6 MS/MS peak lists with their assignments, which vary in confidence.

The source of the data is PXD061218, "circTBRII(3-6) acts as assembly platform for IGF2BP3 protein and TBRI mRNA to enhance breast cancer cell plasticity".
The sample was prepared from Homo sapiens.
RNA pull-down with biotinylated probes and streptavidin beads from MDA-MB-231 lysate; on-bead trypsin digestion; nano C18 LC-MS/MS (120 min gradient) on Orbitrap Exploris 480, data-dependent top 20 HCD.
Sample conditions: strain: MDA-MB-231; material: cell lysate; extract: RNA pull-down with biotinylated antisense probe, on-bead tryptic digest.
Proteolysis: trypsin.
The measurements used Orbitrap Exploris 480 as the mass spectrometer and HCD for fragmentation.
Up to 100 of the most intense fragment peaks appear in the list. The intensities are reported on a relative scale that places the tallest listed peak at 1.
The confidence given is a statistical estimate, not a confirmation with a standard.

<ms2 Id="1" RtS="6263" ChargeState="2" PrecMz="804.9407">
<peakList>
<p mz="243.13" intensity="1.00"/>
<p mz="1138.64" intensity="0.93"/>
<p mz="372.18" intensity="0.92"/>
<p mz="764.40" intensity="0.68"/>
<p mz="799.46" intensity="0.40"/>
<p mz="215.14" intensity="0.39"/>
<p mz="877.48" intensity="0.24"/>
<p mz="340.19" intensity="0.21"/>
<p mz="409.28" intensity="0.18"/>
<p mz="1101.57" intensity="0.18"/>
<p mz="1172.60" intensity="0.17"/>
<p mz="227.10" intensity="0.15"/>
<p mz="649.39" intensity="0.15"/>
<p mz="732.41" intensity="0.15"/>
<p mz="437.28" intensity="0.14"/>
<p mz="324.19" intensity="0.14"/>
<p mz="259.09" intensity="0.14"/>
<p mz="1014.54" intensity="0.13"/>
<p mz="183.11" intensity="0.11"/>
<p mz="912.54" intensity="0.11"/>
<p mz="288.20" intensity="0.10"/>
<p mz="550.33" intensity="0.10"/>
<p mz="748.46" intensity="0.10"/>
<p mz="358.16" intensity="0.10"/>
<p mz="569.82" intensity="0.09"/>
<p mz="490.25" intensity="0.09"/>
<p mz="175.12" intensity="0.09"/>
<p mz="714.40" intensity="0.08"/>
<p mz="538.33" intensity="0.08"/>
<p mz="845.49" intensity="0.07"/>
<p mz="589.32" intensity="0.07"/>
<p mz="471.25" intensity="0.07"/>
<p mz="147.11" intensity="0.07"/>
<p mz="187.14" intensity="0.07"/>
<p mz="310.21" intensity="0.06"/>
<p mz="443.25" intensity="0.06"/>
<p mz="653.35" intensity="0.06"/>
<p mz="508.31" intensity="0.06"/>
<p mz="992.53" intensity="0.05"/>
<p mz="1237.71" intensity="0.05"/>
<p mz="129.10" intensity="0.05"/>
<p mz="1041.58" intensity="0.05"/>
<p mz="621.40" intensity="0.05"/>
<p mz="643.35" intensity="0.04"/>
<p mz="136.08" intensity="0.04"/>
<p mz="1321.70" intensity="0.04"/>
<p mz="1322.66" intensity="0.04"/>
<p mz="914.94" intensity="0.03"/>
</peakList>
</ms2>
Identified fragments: 129.10 [y1-18]; 147.11 [y1]; 215.14 [a2]; 227.10 [int. PE]; 243.13 [b2]; 259.09 [int. EE]; 310.21 [int. PLV]; 340.19 [int. PEL]; 358.16 [int. EEV]; 372.18 [b3]; 409.28 [int. PLVV]; 443.25 [a4]; 471.25 [b4]; 490.25 [y4]; 538.33 [int. PLVVE]; 550.33 [int. PELPL]; 569.82 [y10^2+]; 589.32 [y5]; 649.39 [int. PELPLV]; 653.35 [int. PLVVED]; 799.46 [y7]; 912.54 [y8]; 1041.58 [y9]; 1138.64 [y10]; 1237.71 [y11]
Ranked matches:
  IEEVPELPLVVEDK - 90%
PTMs: none | Calculated monoisotopic mass: 1607.8658 Da | Mass error: +0.6 ppm

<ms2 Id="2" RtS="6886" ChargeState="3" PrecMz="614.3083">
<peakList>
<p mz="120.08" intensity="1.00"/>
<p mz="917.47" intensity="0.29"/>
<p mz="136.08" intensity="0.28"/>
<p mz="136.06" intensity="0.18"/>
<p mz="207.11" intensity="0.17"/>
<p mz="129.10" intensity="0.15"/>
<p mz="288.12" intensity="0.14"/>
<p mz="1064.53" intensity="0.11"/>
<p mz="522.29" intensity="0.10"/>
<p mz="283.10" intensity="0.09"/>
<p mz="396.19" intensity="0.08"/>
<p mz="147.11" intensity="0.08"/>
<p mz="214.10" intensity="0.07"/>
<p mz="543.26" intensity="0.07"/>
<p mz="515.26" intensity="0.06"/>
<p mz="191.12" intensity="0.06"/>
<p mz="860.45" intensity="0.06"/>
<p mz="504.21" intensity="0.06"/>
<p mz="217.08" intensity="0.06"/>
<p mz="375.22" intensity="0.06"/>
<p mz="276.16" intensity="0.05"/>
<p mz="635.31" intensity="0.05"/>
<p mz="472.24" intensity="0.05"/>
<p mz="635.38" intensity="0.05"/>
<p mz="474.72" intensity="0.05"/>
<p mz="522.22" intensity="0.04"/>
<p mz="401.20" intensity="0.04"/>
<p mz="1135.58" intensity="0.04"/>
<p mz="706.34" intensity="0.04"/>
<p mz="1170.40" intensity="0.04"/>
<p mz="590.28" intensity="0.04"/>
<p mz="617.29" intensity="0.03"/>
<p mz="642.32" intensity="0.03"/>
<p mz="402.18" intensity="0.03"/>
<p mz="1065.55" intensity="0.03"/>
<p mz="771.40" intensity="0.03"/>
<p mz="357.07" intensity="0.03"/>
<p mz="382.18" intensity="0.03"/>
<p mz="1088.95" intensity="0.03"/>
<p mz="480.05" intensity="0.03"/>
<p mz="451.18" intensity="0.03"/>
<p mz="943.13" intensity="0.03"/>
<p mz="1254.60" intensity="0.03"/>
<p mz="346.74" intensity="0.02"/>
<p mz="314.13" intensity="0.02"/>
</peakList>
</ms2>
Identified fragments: 120.08 [immonium F]; 129.10 [y1-18]; 136.08 [immonium Y]; 147.11 [y1]; 207.11 [a2]; 217.08 [int. SE]; 276.16 [y2]; 283.10 [int. GN[Ammonia-loss]GA]; 288.12 [int. SEA]; 375.22 [y3]; 401.20 [int. SEAL]; 451.18 [b4]; 504.21 [b5-18]; 522.22 [b5]; 522.29 [y4]; 617.29 [b6-18]; 635.31 [b6]; 635.38 [y5]; 706.34 [b7]; 860.45 [y8]; 917.47 [y9]; 1064.53 [y10]; 1135.58 [y11]
Ranked matches:
  AYSEALAAFGN[Ammonia-loss]GALFVEK - 70%

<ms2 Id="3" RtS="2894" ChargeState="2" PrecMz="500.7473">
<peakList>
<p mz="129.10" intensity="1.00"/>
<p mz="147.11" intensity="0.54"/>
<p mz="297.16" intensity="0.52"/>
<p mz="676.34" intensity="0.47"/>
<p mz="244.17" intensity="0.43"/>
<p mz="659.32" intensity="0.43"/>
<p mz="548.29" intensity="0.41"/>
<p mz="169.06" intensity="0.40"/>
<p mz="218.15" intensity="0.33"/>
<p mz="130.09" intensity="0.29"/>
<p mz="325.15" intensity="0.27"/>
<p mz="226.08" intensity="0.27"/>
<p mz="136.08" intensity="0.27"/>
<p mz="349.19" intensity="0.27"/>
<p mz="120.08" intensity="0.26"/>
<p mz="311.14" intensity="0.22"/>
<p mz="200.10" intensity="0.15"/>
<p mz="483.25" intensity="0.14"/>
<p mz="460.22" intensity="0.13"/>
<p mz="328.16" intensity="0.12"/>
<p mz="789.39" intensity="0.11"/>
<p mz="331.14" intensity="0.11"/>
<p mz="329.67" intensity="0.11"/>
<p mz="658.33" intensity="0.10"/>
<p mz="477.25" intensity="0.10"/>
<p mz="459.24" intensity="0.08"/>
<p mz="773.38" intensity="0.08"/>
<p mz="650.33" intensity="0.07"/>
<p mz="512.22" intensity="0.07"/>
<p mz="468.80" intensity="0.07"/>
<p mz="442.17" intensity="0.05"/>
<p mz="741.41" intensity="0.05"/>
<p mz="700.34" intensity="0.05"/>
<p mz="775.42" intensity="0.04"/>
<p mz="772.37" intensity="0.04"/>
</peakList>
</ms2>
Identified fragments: 129.10 [y1-18]; 130.09 [y1-17]; 147.11 [y1]; 169.06 [b2]; 200.10 [int. QA]; 218.15 [y2]; 226.08 [b3]; 297.16 [a4]; 325.15 [b4]; 328.16 [int. QAQ]; 331.14 [int. AQM]; 349.19 [y3]; 459.24 [y4-18]; 460.22 [y4-17]; 477.25 [y4]; 548.29 [y5]; 659.32 [y6-17]; 676.34 [y6]; 775.42 [y7]
Ranked matches:
  AN[Ammonia-loss]GVQAQMAK - 75%

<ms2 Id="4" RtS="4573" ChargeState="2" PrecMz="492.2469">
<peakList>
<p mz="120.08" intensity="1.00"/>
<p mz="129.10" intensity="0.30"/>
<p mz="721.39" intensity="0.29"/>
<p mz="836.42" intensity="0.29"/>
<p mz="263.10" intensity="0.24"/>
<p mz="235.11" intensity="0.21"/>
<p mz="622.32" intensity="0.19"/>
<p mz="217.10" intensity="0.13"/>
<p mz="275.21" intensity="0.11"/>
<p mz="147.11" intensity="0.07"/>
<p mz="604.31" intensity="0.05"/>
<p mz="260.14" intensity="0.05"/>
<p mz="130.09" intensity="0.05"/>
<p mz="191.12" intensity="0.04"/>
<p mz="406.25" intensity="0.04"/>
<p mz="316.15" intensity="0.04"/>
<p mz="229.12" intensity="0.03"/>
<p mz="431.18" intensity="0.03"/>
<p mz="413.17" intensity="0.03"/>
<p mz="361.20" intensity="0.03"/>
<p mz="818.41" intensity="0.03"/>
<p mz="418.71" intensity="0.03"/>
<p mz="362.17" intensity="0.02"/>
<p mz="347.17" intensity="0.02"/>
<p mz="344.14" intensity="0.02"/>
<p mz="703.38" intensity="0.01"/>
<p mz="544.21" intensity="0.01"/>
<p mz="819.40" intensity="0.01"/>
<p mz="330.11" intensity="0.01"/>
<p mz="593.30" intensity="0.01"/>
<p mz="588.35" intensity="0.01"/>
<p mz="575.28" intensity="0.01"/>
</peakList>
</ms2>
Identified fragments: 120.08 [immonium F]; 129.10 [y1-18]; 130.09 [y1-17]; 147.11 [y1]; 229.12 [int. VE]; 235.11 [a2]; 260.14 [int. MK]; 263.10 [b2]; 275.21 [y2]; 316.15 [int. VES]; 344.14 [int. DVE]; 347.17 [int. SMK]; 361.20 [y6^2+]; 362.17 [b3]; 406.25 [y3]; 418.71 [y7^2+]; 431.18 [int. DVES]; 604.31 [y5-18]; 622.32 [y5]; 703.38 [y6-18]; 721.39 [y6]; 818.41 [y7-18]; 836.42 [y7]
Ranked matches:
  FDVESMKK - 99%
PTMs: none | Calculated monoisotopic mass: 982.4794 Da | Mass error: -0.1 ppm | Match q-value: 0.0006 | Protein: Poly [ADP-ribose] polymerase 1 (PARP1, P09874) | Location: 677-684

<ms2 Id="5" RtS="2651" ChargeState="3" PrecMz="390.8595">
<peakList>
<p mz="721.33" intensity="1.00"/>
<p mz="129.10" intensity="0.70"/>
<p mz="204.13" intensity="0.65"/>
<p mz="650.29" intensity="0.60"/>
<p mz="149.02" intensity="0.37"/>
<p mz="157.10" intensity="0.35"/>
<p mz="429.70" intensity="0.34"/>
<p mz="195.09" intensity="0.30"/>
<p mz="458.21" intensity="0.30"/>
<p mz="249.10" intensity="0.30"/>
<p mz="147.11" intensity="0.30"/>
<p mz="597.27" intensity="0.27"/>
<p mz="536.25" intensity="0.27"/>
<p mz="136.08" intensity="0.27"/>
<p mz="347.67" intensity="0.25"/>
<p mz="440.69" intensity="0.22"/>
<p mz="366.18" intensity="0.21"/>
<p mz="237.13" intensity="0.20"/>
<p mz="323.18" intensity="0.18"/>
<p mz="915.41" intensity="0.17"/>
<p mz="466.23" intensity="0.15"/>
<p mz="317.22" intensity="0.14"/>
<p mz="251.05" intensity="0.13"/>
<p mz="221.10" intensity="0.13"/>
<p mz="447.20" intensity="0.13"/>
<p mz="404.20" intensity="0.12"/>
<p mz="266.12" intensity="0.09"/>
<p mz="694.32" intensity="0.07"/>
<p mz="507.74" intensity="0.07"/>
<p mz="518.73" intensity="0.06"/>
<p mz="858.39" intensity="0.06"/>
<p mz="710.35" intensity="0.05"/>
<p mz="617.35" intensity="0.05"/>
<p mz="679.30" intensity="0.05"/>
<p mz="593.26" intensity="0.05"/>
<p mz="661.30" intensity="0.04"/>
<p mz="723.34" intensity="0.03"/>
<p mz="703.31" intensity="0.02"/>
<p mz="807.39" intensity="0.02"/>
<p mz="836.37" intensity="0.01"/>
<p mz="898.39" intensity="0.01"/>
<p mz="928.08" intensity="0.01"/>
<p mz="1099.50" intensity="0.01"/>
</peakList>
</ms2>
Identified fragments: 129.10 [a2]; 157.10 [b2]; 195.09 [int. GH]; 266.12 [int. GHA]; 429.70 [y7^2+]; 447.20 [y3-17]; 458.21 [y8^2+]; 507.74 [y9^2+]; 536.25 [y10^2+]; 593.26 [y4]; 650.29 [y5]; 703.31 [y6-18]; 721.33 [y6]; 858.39 [y7]; 915.41 [y8]
Ranked matches:
  VGVGHAGEW[Dioxidation]AR - 85%
PTMs: dioxidation on W9 | Calculated monoisotopic mass: 1169.5578 Da | Mass error: -0.9 ppm | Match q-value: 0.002 | Protein: DNA-3-methyladenine glycosylase (MPG, P29372) | Location: 262-272

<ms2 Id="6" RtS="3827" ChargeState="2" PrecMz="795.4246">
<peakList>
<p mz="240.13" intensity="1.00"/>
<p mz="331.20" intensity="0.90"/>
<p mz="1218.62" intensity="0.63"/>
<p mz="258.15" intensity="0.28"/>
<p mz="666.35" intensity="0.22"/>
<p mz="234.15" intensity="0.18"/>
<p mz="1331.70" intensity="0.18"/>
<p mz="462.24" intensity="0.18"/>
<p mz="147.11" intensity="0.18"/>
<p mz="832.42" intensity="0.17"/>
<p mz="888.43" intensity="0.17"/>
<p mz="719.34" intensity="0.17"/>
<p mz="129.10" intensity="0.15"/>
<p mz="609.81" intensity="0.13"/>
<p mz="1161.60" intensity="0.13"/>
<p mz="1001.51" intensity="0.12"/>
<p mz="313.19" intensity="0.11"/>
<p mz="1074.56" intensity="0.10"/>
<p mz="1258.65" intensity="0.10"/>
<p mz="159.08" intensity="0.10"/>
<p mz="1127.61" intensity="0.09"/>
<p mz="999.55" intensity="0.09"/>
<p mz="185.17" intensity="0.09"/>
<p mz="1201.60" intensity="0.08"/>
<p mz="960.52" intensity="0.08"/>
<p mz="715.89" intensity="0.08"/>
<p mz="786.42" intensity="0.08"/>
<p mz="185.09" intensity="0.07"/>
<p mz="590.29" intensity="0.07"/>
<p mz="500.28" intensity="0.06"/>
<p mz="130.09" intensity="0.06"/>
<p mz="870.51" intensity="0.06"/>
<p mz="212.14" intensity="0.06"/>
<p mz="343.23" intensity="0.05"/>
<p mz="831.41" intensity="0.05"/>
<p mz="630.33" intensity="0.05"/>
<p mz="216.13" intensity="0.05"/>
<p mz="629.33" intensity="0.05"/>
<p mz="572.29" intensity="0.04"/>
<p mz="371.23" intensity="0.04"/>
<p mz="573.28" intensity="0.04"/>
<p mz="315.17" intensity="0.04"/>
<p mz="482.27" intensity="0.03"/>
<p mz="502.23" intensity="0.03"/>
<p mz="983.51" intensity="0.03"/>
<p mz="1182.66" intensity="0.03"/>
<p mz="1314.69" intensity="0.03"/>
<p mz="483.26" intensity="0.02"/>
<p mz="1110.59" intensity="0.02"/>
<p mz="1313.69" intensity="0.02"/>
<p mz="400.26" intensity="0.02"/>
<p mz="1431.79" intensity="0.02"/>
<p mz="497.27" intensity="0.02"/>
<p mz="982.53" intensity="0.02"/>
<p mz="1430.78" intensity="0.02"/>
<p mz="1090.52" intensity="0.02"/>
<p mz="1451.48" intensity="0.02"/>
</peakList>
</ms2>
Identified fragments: 129.10 [y1-18]; 130.09 [y1-17]; 147.11 [y1]; 240.13 [b2-18]; 258.15 [b2]; 371.23 [y3-17]; 497.27 [b4-18]; 629.33 [b5]; 630.33 [b5 13C]; 666.35 [y12^2+]; 786.42 [precursor-17^2+]; 960.52 [y9]; 1074.56 [y10]; 1201.60 [b11]; 1313.69 [y12-18]; 1314.69 [y12-17]; 1331.70 [y12]
Ranked matches:
  KEKENGFSSPPQIK at M+1 - 60%